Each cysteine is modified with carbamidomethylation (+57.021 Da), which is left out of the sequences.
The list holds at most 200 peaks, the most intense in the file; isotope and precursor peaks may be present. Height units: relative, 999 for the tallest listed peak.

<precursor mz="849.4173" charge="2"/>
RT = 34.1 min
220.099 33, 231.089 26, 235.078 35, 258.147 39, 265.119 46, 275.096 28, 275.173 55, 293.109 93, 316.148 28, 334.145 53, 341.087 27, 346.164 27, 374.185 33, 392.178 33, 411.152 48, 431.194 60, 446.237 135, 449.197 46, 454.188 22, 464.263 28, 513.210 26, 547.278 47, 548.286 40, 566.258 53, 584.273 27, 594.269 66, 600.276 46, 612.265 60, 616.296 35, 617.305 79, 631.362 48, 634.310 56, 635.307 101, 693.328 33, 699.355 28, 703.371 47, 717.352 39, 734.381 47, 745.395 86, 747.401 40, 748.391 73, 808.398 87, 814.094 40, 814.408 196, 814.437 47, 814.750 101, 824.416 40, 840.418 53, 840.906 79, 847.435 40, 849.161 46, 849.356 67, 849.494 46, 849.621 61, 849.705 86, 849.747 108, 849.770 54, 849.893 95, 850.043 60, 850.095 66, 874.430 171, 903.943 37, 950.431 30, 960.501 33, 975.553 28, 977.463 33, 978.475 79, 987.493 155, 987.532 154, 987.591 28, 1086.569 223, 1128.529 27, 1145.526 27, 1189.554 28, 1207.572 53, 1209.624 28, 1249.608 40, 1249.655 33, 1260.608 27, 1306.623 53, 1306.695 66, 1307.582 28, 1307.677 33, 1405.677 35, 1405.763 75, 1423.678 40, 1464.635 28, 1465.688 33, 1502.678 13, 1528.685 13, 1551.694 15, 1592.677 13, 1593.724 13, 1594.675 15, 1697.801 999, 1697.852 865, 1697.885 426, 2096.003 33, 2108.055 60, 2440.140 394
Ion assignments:
* 275.173 = y2
* 745.395 = y6
* 874.430 = y7
* 987.493 = y8
* 1086.569 = y9
* 1249.655 = y10
* 703.371 = y12(2+)
* 293.109 = b2
* 392.178 = b3
* 449.197 = b4
* 612.265 = b5
* 824.416 = b7
* 1423.678 = b12
* 258.147 = y2-NH3
* 431.194 = b4-H2O
* 693.328 = b6-H2O
* 1405.677 = b12-H2O
* 265.119 = a2
* 584.273 = a5
* 840.418 = precursor-H2O(2+)
* 840.906 = precursor-NH3(2+)
Candidate: EYVGYVLENENIQK (near certain)
Modified residues: none
Elemental formula: C76H116N18O26
Calculated monoisotopic mass: 1696.8308 Da
Precursor mass error: -6.3 ppm
Share of listed intensity explained: 19%
Bond coverage: 8 of 13
Protein match: Beta-1,3-galactosyl-O-glycosyl-glycoprotein beta-1,6-N-acetylglucosaminyltransferase (Gcnt1, Q09324)
Order not shown by the fragments: E1-Y2, N9-I12, Q13-K14

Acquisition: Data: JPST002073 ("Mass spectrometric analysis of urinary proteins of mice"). Organism(s): Mus musculus. The sample: material: urine. The enzyme used for digestion was trypsin. The measurements were made on TripleTOF 5600.